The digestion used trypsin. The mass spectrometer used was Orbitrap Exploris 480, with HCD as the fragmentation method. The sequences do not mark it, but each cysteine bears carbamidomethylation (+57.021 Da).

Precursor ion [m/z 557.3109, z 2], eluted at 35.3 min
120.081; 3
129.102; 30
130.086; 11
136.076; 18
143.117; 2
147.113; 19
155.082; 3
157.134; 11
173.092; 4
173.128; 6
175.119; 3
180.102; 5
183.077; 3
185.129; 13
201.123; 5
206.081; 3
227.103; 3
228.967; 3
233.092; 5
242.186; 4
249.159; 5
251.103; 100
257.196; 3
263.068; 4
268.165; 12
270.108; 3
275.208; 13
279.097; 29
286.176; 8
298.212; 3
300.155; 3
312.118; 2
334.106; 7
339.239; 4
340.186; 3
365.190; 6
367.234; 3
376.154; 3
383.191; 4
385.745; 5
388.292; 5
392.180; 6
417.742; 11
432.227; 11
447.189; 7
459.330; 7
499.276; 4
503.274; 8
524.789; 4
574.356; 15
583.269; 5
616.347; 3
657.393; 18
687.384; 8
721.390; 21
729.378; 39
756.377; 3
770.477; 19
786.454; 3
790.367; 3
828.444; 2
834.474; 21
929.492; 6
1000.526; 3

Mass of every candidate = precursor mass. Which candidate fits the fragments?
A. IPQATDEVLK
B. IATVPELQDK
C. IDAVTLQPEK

The answer is IATVPELQDK, option B. Match counts for b and y ions: 2 for A, 8 for B and 3 for C.

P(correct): 0.99
Fragment matches: 129.102 y1-18; 130.086 y1-17; 147.113 y1; 157.134 a2; 185.129 b2; 268.165 b3-18; 286.176 b3; 340.186 internal-PEL; 365.190 y6^2; 367.234 b4-18; 583.269 internal-PELQD; 729.378 y6; 828.444 y7; 834.474 b8-18; 929.492 y8; 1000.526 y9